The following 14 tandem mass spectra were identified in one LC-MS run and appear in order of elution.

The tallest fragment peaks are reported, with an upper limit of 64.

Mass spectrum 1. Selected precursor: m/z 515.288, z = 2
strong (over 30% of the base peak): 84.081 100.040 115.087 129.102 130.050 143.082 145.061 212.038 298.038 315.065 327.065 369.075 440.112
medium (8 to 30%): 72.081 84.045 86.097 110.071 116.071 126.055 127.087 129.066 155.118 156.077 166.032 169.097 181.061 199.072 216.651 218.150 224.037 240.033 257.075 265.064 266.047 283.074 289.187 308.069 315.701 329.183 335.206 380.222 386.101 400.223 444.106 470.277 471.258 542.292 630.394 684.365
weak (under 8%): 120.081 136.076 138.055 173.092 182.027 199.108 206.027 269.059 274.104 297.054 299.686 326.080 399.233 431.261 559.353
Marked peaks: 218.150: y2 | 289.187: y3 | 329.183: b3 | 400.223: b4 | 471.258: b5 | 542.292: b6 | 129.102: y1-H2O | 399.233: y4-H2O | 684.365: y8-NH3 | 84.045: imm(E-H2O) | 84.081: imm(K-NH3)
Leading candidate: KAEAAAAQAAK (probable)
Mods: none | Molecular formula: C43H76N14O15 | Protein: Cysteine--tRNA ligase, cytoplasmic (HERILL_LOCUS11474, A0A7R8UXE5)

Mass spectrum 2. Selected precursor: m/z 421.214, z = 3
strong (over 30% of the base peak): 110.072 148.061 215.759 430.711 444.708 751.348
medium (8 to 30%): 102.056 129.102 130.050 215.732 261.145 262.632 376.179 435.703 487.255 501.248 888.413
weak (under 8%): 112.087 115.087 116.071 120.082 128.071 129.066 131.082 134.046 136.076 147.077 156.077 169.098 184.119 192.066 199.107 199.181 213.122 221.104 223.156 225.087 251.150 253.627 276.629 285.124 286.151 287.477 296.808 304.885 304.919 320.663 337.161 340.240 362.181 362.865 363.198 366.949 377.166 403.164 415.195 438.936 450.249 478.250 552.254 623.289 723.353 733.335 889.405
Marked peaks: 148.061: y1 | 261.145: y2 | 286.151: b2 | 415.195: b3 | 552.254: b4 | 276.629: b4++ | 623.289: b5 | 751.348: b6 | 376.179: b6++ | 888.413: b7 | 444.708: b7++ | 501.248: b8++ | 130.050: y1-H2O | 733.335: b6-H2O | 435.703: b7-H2O++ | 102.056: a1 | 723.353: a6 | 223.156: internal-HL-CO | 251.150: internal-HL | 337.161: internal-HAQ | 450.249: internal-AQHL | 110.072: imm(H) | 112.087: imm(R-NH3)
Leading candidate: EREHAQHLIE (confident)
Mods: none | Molecular formula: C53H84N18O18 | Protein: Ferritin (HERILL_LOCUS8193, A0A7R8USN4)

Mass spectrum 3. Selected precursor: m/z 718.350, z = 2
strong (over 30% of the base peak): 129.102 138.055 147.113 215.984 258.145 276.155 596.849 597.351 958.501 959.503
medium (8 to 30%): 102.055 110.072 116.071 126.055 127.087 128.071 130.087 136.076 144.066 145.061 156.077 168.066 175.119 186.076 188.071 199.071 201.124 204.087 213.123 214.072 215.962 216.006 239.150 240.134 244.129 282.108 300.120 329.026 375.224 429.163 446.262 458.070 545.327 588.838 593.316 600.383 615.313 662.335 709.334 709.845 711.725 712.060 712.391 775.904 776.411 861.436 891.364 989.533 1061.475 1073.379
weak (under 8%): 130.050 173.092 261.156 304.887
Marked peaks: 147.113: y1 | 276.155: y2 | 375.224: y3 | 446.262: y4 | 545.327: y5 | 861.436: y8 | 989.533: y9 | 130.050: b1 | 891.364: b8 | 1061.475: b10 | 129.102: y1-H2O | 130.087: y1-NH3 | 258.145: y2-H2O | 199.071: b2-H2O | 300.120: b3-H2O | 429.163: b4-H2O | 102.055: a1 | 709.845: parent-NH3++
Leading candidate: (ac)-SSTEKNSDVAVEK (confident)
Mods: acetylation on the N-terminus | Molecular formula: C58H98N16O26 | Protein: Uncharacterized protein (HERILL_LOCUS3237, A0A7R8YNU8)

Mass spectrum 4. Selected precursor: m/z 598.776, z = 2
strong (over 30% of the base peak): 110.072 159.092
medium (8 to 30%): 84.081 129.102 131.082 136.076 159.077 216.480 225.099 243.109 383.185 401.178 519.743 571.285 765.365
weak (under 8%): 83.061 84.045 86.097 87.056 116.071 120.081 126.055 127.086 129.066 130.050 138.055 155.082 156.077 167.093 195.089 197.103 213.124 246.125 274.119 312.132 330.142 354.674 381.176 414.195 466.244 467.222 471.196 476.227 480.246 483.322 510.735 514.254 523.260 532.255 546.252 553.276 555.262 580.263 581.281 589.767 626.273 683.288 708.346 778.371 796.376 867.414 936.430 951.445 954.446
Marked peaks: 243.109: y2 | 330.142: y3 | 401.178: y4 | 571.285: y6 | 708.346: y7 | 354.674: y7++ | 765.365: y8 | 383.185: y8++ | 951.445: y9 | 476.227: y9++ | 519.743: y10++ | 555.262: y11++ | 159.077: b2 | 626.273: b6 | 683.288: b7 | 796.376: b8 | 867.414: b9 | 954.446: b10 | 546.252: b11++ | 225.099: y2-H2O | 312.132: y3-H2O | 553.276: y6-H2O | 467.222: y9-H2O++ | 510.735: y10-H2O++ | 471.196: b5-H2O | 778.371: b8-H2O | 936.430: b10-H2O | 131.082: a2 | 589.767: parent-H2O++ | 167.093: internal-GH-CO | 195.089: internal-GH | 246.125: internal-SW-CO | 274.119: internal-SW | 86.097: imm(L/I) | 110.072: imm(H) | 159.092: imm(W)
Leading candidate: SASWGHGIASHS (confident)
Mods: none | Molecular formula: C51H73N17O17 | Protein: Uncharacterized protein (HERILL_LOCUS8358, A0A7R8URQ8)

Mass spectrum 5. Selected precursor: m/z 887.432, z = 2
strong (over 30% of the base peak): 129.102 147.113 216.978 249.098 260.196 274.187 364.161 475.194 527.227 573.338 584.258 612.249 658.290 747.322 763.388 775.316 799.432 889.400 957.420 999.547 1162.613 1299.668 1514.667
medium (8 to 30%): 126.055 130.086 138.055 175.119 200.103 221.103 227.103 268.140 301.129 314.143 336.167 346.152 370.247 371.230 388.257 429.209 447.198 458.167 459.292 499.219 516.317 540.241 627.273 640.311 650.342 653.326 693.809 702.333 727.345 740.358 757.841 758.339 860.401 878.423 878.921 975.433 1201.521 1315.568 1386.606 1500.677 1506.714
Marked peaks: 147.113: y1 | 260.196: y2 | 388.257: y3 | 459.292: y4 | 516.317: y5 | 573.338: y6 | 799.432: y8 | 999.547: y10 | 1162.613: y11 | 1299.668: y12 | 650.342: y12++ | 763.388: y14++ | 249.098: b2 | 346.152: b3 | 475.194: b4 | 612.249: b5 | 775.316: b6 | 975.433: b8 | 1201.521: b10 | 1315.568: b12 | 658.290: b12++ | 1386.606: b13 | 693.809: b13++ | 1514.667: b14 | 757.841: b14++ | 129.102: y1-H2O | 130.086: y1-NH3 | 370.247: y3-H2O | 371.230: y3-NH3 | 458.167: b4-NH3 | 957.420: b8-H2O | 221.103: a2 | 447.198: a4 | 584.258: a5 | 747.322: a6 | 878.423: parent-H2O++ | 878.921: parent-NH3++ | 200.103: internal-AQ | 227.103: internal-PE | 301.129: internal-HY | 364.161: internal-HPE | 527.227: internal-PEHY | 540.241: internal-PEGGAQ | 640.311: internal-PEHYI | 727.345: internal-PEHYIS | 758.339: b14++ 13C
Leading candidate: (pyro)-QHPEHYISPEGGAQIK (confident)
Mods: cyclisation to pyroglutamate on the N-terminus | Molecular formula: C79H116N22O25 | Protein: Pupal cuticle protein Edg-78E (HERILL_LOCUS13163, A0A7R8YZN9)

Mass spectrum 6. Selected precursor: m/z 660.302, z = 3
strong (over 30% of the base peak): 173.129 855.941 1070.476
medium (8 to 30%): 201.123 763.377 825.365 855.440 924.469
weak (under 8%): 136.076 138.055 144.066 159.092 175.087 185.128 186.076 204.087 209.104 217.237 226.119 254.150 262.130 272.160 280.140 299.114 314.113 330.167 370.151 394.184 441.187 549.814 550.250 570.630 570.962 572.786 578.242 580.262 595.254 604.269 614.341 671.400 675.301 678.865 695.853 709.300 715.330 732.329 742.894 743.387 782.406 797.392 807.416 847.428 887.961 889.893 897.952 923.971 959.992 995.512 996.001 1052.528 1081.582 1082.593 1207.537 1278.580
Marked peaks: 715.330: y6 | 1070.476: y9 | 1207.537: y10 | 604.269: y10++ | 1278.580: y11 | 675.301: y12++ | 732.329: y13++ | 825.365: y14++ | 889.893: y15++ | 201.123: b2 | 330.167: b3 | 595.254: y10-H2O++ | 173.129: a2 | 209.104: internal-AH | 280.140: internal-AAH | 394.184: internal-NAAH | 159.092: imm(W)
Leading candidate: SLEWNAAHPEEERPANE (confident)
Mods: none | Molecular formula: C84H123N25O31 | Protein: Uncharacterized protein (HERILL_LOCUS13176, A0A7R8YZ13)

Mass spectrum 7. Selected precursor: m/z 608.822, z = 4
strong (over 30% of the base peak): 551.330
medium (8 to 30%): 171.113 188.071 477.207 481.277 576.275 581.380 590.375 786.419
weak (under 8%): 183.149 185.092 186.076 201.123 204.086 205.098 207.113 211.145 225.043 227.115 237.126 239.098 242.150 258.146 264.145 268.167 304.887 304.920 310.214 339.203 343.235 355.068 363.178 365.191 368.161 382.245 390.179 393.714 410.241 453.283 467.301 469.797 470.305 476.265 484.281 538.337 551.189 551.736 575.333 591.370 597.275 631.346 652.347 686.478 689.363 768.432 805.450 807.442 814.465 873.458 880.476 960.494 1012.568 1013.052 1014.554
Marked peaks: 227.115: y2 | 390.179: y3 | 477.207: y4 | 576.275: y5 | 689.363: y6 | 786.419: y7 | 393.714: y7++ | 873.458: y8 | 960.494: y9 | 171.113: b2 | 242.150: b3 | 880.476: b9 | 1013.052: b20-H2O++ | 310.214: internal-PIV | 363.178: internal-PGHA | 476.265: internal-PGHAI | 575.333: internal-PGHAIV | 631.346: internal-PIVSYA
Leading candidate: VAAYPGHAIVKTTYSSPIVSYAH (confident)
Mods: none | Molecular formula: C113H170N28O32 | Protein: Larval cuticle protein A2B (HERILL_LOCUS7060, A0A7R8UNM5)

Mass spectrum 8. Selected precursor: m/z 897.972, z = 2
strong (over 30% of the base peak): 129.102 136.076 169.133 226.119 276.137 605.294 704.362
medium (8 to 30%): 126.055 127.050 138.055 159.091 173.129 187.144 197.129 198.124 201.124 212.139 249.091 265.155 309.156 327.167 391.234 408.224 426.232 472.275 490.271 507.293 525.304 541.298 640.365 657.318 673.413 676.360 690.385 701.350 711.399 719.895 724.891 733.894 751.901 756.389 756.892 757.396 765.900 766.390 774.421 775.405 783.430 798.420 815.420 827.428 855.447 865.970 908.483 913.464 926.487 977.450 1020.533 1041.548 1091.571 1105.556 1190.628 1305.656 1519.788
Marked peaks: 265.155: y2 | 690.385: y6 | 1020.533: y9 | 1091.571: y10 | 1190.628: y11 | 1305.656: y12 | 1519.788: y14 | 276.137: b2 | 490.271: b4 | 605.294: b5 | 704.362: b6 | 775.405: b7 | 977.450: b9 | 1105.556: b10 | 765.900: b14++ | 815.420: b15++ | 751.901: y14-NH3++ | 212.139: b2-CH4SO | 541.298: b5-CH4SO | 640.365: b6-CH4SO | 711.399: b7-CH4SO | 757.396: b7-H2O | 913.464: b9-CH4SO | 1041.548: b10-CH4SO | 657.318: b12-NH3++ | 756.892: b14-H2O++ | 865.970: parent-CH4SO++ | 309.156: internal-PQT-H2O | 327.167: internal-PQT | 426.232: internal-PQTV | 525.304: internal-PQTVV
Leading candidate: KM(ox)TLDVASDKPQTVVF (confident)
Mods: oxidation on M2 | Molecular formula: C79H131N19O26S | Protein: Uncharacterized protein (HERILL_LOCUS4192, A0A7R8UJC0)

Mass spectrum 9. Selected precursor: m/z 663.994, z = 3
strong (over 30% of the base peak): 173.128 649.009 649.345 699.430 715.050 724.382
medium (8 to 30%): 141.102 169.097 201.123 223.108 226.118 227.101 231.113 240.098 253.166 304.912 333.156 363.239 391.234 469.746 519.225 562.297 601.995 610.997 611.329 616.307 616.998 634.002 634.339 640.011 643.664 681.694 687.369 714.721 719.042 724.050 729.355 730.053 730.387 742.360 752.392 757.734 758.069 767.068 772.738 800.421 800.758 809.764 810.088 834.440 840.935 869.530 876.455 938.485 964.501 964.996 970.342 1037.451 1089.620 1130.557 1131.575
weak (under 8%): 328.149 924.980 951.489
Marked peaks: 1130.557: y10 | 616.307: y11++ | 729.355: y13++ | 201.123: b2 | 173.128: a2
Leading candidate: SIFANPETPAERITSHGY (probable)
Mods: none | Molecular formula: C88H132N24O29 | Protein: Myofilin (HERILL_LOCUS15006, A0A7R8V4S6)

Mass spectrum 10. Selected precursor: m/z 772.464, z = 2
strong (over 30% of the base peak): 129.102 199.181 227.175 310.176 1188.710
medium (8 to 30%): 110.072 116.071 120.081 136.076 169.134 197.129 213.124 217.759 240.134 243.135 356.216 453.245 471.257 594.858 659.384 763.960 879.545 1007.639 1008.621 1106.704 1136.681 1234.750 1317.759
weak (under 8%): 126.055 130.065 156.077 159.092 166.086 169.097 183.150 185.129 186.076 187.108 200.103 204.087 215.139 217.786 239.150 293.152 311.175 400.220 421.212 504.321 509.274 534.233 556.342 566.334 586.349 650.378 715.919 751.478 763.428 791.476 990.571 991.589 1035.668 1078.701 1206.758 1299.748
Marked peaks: 310.176: y2 | 509.274: y4 | 1188.710: y10 | 594.858: y10++ | 1317.759: y11 | 659.384: y11++ | 715.919: y12++ | 227.175: b2 | 356.216: b3 | 1035.668: b9 | 1106.704: b10 | 1234.750: b11 | 293.152: y2-NH3 | 421.212: y3-NH3 | 586.349: y10-NH3++ | 1299.748: y11-H2O | 650.378: y11-H2O++ | 791.476: b7-H2O | 199.181: a2 | 1078.701: a10 | 1206.758: a11 | 763.960: parent-NH3++ | 185.129: internal-LA | 200.103: internal-AQ | 215.139: internal-IE-CO | 243.135: internal-IE | 136.076: imm(Y)
Leading candidate: IIEPSLRILAQKY (confident)
Mods: none | Molecular formula: C72H122N18O19 | Protein: Ubiquitin-ribosomal protein eL40 fusion protein (HERILL_LOCUS2464, A0A7R8UEI7)

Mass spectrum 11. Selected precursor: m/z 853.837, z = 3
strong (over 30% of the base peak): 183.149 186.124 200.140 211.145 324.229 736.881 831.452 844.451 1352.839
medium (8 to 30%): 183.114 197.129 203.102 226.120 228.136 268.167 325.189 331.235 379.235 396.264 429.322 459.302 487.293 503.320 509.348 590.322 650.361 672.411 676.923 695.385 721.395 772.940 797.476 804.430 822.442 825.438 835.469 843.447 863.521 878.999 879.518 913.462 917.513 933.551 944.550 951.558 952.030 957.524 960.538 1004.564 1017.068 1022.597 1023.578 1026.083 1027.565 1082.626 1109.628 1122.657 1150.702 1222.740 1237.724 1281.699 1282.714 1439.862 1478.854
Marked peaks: 331.235: y3 | 503.320: y5 | 1352.839: y13 | 676.923: y13++ | 1439.862: y14 | 944.550: y18++ | 1026.083: y19++ | 1082.626: y20++ | 186.124: b2 | 396.264: b4 | 509.348: b5 | 672.411: b6 | 835.469: b7 | 1017.068: y19-H2O++ | 379.235: b4-NH3 | 324.229: internal-PIL | 487.293: internal-PILY | 650.361: internal-PILYY | 721.395: internal-PILYYA
Leading candidate: GKPILYYATLSPPSRSVLLTAKAI (probable)
Mods: none | Molecular formula: C120H199N29O32 | Protein: Glutathione S-transferase 1 (HERILL_LOCUS862, A0A7R8UBJ6)

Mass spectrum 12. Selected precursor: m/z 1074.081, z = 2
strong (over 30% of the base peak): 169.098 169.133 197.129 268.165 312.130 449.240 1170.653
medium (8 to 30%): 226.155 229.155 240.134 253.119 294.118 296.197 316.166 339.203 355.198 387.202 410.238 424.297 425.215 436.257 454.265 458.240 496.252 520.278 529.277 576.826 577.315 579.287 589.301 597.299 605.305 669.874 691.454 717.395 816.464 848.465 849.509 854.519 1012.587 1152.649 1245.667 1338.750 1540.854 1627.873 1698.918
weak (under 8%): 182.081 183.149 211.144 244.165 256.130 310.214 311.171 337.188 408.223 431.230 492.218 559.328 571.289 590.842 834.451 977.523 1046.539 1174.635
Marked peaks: 182.081: y1 | 253.119: y2 | 449.240: y4 | 520.278: y5 | 977.523: y10 | 256.130: b3 | 355.198: b4 | 454.265: b5 | 849.509: b9 | 1012.587: b10 | 1170.653: b12 | 1338.750: b14 | 669.874: b14++ | 1627.873: b17 | 1698.918: b18 | 431.230: y4-H2O | 337.188: b4-H2O | 436.257: b5-H2O | 1152.649: b12-H2O | 576.826: b12-H2O++ | 577.315: b12-NH3++ | 240.134: internal-APA | 268.165: internal-APV | 296.197: internal-PVV | 311.171: internal-AAAP | 316.166: internal-PAF | 339.203: internal-AAPV | 387.202: internal-APAF | 458.240: internal-PAFAA | 529.277: internal-PAFAAA | 589.301: internal-PVAYSA
Leading candidate: SAPVVKPVAYSAPAFAAAPVAY (confident)
Mods: none | Molecular formula: C103H155N23O27 | Protein: Cuticle protein 16.5 (HERILL_LOCUS4058, A0A7R8UI11)

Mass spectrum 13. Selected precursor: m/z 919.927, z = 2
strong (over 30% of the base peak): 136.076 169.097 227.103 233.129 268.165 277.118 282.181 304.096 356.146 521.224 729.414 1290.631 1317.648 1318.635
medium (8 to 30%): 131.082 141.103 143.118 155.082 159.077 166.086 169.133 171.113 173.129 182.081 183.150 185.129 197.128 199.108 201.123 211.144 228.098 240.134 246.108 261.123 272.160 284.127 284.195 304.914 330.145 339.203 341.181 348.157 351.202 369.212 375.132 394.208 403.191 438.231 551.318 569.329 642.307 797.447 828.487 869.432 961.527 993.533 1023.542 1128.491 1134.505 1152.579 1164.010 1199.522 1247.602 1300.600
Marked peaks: 166.086: y1 | 521.224: y4 | 1317.648: y11 | 304.096: b3 | 375.132: b4 | 1134.505: b10 | 1318.635: b12 | 277.118: y2-H2O | 1290.631: a12 | 282.181: internal-LAP | 356.146: internal-PEE
Leading candidate: DGMAFPPRFDLAPEEF (probable)
Mods: none | Molecular formula: C85H119N19O25S | Protein: Myosin motor domain-containing protein (HERILL_LOCUS8711, A0A7R8YU89)

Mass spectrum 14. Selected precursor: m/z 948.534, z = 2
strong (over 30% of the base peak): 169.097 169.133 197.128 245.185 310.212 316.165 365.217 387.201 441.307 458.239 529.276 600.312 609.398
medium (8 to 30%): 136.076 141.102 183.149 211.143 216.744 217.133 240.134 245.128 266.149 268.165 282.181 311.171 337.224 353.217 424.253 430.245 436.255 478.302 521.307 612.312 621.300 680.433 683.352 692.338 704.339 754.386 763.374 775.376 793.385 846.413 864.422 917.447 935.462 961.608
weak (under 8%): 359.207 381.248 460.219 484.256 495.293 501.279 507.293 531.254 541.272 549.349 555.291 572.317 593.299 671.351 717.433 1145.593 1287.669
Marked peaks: 245.185: y2 | 441.307: y4 | 609.398: y6 | 680.433: y7 | 961.608: y10 | 240.134: b3 | 387.201: b4 | 458.239: b5 | 529.276: b6 | 600.312: b7 | 763.374: b8 | 864.422: b9 | 935.462: b10 | 1145.593: b12 | 1287.669: b14 | 846.413: b9-H2O | 917.447: b10-H2O | 359.207: a4 | 430.245: a5 | 501.279: a6 | 572.317: a7 | 266.149: internal-PAP | 268.165: internal-APV | 282.181: internal-API | 310.212: internal-PVL | 311.171: internal-AAPA | 316.165: internal-APF | 353.217: internal-APIA | 365.217: internal-PAPV | 381.248: internal-APVL | 478.302: internal-PAPVL | 521.307: internal-PIAAPA | 621.300: internal-PFAAAY | 136.076: imm(Y)
Leading candidate: AAPFAAAYTAPIAAPAPVLL (confident)
Mods: none | Molecular formula: C92H142N20O23

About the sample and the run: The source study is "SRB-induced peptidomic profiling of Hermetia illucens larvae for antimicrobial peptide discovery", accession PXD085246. The material is from Hermetia illucens. The study looks for antimicrobial peptides that black soldier fly larvae make when challenged with the sulfate-reducing bacterium Desulfovibrio vulgaris. Fifth-instar larvae injected with D. vulgaris were compared with untreated control larvae by peptidomics, and upregulated peptides were screened as antimicrobial candidates. Sample conditions: material: whole larvae; time: fifth-instar larvae, 24 h after challenge; treatment: untreated control; extract: 8 M urea lysate, ultrafiltration filtrate (peptides). No enzymatic digestion preceded the measurement of these peptides. For these measurements the instrument was Q Exactive HF-X and fragmentation was done by HCD.